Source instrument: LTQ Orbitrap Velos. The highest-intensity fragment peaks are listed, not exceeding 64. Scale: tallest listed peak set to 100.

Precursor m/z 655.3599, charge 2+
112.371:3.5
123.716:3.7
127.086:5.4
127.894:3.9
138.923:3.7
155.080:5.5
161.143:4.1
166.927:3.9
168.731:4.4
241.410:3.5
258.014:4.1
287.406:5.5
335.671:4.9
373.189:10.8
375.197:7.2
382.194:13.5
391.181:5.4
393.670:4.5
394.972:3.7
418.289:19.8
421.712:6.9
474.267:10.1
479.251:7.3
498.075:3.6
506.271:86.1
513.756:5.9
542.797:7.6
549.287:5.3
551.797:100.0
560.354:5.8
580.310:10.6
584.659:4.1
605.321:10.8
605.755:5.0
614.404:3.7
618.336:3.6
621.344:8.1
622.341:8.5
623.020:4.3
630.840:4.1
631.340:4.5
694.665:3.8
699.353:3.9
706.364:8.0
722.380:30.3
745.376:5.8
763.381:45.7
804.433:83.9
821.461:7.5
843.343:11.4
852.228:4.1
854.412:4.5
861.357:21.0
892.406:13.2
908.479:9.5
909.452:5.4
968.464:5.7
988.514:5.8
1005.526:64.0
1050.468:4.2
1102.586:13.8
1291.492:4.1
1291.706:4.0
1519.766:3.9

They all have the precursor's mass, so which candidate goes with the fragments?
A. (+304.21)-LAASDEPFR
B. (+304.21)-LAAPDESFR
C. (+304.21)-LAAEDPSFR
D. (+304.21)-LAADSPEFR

C, namely (+304.21)-LAAEDPSFR. The number of matched b and y ions is 4 for A, 4 for B, 6 for C and 4 for D.

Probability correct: 0.90
Identified fragments: 418.289 = b1 | 506.271 = y4 | 560.354 = b3 | 804.433 = b5 | 892.406 = y8 | 988.514 = b7